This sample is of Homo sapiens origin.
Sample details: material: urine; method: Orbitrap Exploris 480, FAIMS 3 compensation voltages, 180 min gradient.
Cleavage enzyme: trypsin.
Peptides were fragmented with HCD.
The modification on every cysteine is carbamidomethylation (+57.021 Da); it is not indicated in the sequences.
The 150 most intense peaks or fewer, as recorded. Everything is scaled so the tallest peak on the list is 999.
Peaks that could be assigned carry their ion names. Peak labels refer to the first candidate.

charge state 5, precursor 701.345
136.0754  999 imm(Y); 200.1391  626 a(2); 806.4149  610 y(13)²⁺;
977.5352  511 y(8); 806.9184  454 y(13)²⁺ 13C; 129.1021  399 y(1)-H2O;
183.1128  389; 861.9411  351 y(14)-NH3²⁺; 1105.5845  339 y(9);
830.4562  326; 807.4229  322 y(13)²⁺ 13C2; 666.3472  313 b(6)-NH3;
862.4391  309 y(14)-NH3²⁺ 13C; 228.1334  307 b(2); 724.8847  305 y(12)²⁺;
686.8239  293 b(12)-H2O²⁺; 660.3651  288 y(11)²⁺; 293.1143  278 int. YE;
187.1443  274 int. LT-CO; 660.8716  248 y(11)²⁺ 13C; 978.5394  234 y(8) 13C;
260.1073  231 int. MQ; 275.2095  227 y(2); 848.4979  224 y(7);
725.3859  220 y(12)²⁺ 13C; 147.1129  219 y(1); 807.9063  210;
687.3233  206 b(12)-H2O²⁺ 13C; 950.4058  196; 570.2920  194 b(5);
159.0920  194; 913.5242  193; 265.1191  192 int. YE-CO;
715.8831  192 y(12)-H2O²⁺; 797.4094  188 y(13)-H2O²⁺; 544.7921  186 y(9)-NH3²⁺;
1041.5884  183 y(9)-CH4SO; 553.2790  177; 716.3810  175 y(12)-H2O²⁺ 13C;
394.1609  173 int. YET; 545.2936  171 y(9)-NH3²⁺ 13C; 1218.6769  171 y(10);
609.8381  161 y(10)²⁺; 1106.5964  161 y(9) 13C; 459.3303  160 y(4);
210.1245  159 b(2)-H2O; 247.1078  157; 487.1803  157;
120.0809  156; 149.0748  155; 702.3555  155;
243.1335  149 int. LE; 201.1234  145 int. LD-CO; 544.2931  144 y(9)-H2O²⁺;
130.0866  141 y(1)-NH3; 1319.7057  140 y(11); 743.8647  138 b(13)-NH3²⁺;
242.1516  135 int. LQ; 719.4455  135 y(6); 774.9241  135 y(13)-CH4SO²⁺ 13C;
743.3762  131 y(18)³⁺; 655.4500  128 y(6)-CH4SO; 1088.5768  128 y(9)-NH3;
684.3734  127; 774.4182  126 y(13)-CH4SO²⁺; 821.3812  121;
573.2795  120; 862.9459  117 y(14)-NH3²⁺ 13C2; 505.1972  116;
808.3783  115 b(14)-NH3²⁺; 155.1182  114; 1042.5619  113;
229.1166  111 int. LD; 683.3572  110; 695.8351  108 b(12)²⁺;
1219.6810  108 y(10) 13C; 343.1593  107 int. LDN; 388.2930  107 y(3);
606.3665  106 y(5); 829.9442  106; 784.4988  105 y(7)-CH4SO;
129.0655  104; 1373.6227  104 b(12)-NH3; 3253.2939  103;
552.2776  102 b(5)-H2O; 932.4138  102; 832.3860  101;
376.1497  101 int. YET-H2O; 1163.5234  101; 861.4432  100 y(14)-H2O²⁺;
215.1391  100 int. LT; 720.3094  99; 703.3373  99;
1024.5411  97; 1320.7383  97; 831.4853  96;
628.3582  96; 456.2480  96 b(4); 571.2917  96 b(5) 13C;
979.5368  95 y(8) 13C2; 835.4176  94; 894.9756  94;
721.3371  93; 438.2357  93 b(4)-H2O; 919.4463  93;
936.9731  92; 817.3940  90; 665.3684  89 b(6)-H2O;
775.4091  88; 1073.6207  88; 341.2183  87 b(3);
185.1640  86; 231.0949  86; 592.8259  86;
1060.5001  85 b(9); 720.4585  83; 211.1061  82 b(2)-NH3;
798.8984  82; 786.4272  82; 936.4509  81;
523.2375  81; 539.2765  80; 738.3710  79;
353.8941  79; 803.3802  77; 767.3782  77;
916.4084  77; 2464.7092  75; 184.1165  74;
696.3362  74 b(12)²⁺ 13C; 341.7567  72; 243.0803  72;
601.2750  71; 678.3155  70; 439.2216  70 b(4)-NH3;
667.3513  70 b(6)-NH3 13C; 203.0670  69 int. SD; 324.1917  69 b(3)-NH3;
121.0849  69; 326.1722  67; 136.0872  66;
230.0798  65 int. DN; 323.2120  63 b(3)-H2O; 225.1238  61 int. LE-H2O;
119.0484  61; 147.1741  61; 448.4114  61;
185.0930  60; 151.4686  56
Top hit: QVLDNLTM[Oxidation]EKSDLEMQYETLQEELM[Oxidation]ALKK (99%)
Modified residues: oxidation on M8 and oxidation on M25
Bonds covered: 20 of 28
Precursor neutral mass: 3501.689 Da
Order not shown by the fragments: Q1-V2, L6-E9, K10-S11, L13-Q16